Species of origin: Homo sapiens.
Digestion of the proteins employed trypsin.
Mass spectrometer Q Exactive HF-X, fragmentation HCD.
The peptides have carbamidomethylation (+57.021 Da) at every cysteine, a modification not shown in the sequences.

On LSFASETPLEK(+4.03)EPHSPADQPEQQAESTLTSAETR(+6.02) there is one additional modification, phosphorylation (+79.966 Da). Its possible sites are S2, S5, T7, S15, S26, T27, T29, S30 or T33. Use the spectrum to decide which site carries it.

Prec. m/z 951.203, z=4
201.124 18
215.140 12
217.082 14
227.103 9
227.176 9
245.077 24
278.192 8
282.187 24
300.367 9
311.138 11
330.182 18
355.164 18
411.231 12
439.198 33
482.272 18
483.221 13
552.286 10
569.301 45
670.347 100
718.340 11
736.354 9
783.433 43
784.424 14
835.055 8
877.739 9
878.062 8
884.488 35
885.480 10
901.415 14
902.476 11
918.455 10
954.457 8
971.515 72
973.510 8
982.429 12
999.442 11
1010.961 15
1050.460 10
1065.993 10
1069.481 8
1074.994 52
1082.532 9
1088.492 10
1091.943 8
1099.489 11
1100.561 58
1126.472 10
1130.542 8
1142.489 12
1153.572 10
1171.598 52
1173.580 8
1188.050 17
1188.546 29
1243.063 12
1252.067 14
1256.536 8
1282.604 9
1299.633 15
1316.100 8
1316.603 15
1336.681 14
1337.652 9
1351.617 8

The modified residue is S15: LSFASETPLEK(+4.03)EPHS(+79.97)PADQPEQQAESTLTSAETR(+6.02). Supporting ion data: b7 at 736.354 and b12 at 1336.681. Fit: S15, not T7. What is seen for b7 at 736.354 and b12 at 1336.681 fits S15 and does not fit S5. On the basis of y9 at 971.515, b19²⁺ at 1074.994 and y10 at 1100.561, the site that fits is S15, not S26.

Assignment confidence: 95%
Fragment matches: 282.187 = y2 | 411.231 = y3 | 482.272 = y4 | 569.301 = y5 | 670.347 = y6 | 783.433 = y7 | 884.488 = y8 | 971.515 = y9 | 1100.561 = y10 | 1171.598 = y11 | 1299.633 = y12 | 201.124 = b2 | 736.354 = b7 | 1336.681 = b12 | 1010.961 = b18²⁺ | 1074.994 = b19²⁺ | 1188.050 = b21²⁺ | 1252.067 = b22²⁺ | 835.055 = b22³⁺ | 1316.100 = b23²⁺ | 877.739 = b23³⁺ | 1351.617 = b24²⁺ | 901.415 = b24³⁺ | 1082.532 = y10-H2O | 1153.572 = y11-H2O | 1282.604 = y12-NH3 | 330.182 = b3-H2O | 718.340 = b7-H2O | 1065.993 = b19-H2O²⁺ | 1243.063 = b22-H2O²⁺ | 215.140 = internal-TL | 217.082 = internal-SE | 227.103 = internal-EP | 355.164 = internal-QPE | 483.221 = internal-QPEQ | 1188.546 = b21²⁺ 13C | 1316.603 = b23²⁺ 13C